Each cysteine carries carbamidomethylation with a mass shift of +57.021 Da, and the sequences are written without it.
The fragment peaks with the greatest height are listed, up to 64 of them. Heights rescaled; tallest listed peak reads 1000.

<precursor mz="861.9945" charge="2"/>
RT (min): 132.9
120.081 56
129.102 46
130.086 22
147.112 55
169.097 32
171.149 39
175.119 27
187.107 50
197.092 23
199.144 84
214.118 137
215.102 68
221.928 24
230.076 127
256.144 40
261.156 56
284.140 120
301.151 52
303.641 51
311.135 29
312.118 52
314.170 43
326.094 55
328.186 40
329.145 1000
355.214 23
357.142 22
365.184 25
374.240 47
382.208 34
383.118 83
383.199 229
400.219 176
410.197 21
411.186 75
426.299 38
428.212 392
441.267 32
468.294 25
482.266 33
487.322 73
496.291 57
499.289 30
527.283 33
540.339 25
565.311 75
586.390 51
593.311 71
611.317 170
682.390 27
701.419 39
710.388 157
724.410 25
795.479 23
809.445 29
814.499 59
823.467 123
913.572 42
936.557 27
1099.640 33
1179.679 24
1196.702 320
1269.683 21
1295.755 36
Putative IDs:
  VNDVVPWVLDVILNK, 0.99
Modifications: none; Formula: C81H131N19O22; Precursor error: +1.6 ppm; Share of listed intensity explained: 77%; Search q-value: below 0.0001; Protein: Proteasome adapter and scaffold protein ECM29 (ECPAS, Q5VYK3); Protein positions: 935-949; Protein's organism: Homo sapiens; Order taken from the database: V1-N2
Peak annotations:
m/z 129.102: y1-H2O
m/z 130.086: y1-NH3
m/z 147.112: y1
m/z 171.149: int. VV-CO
m/z 187.107: int. DV-CO
m/z 197.092: b2-NH3
m/z 199.144: int. VV
m/z 214.118: b2
m/z 215.102: int. DV
m/z 230.076: int. ND
m/z 256.144: int. PW-CO
m/z 261.156: y2
m/z 284.140: int. PW
m/z 301.151: a3
m/z 311.135: b3-H2O
m/z 312.118: b3-NH3
m/z 314.170: int. DVV
m/z 328.186: int. VLD
m/z 329.145: b3
m/z 374.240: y3
m/z 400.219: a4
m/z 410.197: b4-H2O
m/z 411.186: b4-NH3
m/z 428.212: b4
m/z 441.267: int. LDVI
m/z 487.322: y4
m/z 496.291: int. PWVL
m/z 499.289: a5
m/z 527.283: b5
m/z 586.390: y5
m/z 611.317: int. PWVLD
m/z 701.419: y6
m/z 710.388: int. PWVLDV
m/z 814.499: y7
m/z 913.572: y8
m/z 1099.640: y9
m/z 1179.679: y10-NH3
m/z 1196.702: y10
m/z 1295.755: y11

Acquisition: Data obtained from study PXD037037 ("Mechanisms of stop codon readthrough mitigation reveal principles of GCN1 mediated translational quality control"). Species in the dataset: Caenorhabditis elegans and Homo sapiens. The digesting enzyme was trypsin. Spectra were recorded on Q Exactive HF using HCD fragmentation.